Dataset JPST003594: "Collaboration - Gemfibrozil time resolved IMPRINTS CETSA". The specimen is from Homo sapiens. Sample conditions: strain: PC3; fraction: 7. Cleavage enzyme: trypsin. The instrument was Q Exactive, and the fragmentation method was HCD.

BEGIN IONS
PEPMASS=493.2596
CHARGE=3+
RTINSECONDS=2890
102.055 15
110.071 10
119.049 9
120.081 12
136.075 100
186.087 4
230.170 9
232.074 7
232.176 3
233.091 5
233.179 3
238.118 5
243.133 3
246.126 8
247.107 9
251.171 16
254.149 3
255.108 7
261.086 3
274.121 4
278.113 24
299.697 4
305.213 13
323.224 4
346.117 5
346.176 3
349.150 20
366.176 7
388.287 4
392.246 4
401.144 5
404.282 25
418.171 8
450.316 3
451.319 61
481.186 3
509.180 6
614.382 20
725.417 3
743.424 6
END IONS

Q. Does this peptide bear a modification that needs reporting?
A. Yes; carbamidomethylation on C4 and a TMTpro tag on K9.

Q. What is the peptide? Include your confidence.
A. YNAC(cam)ILEYK(tmtpro) (99%)

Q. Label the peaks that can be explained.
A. 102.055 imm. E; 136.075 imm. Y; 186.087 internal-NA; 232.074 internal-AC(cam); 243.133 internal-LE; 246.126 internal-C(cam)I-CO; 261.086 b2-NH3; 274.121 internal-C(cam)I; 278.113 b2; 305.213 tag ion; 346.117 internal-NAC(cam); 349.150 b3; 451.319 y1; 481.186 a4; 509.180 b4; 614.382 y2; 725.417 y3-H2O; 743.424 y3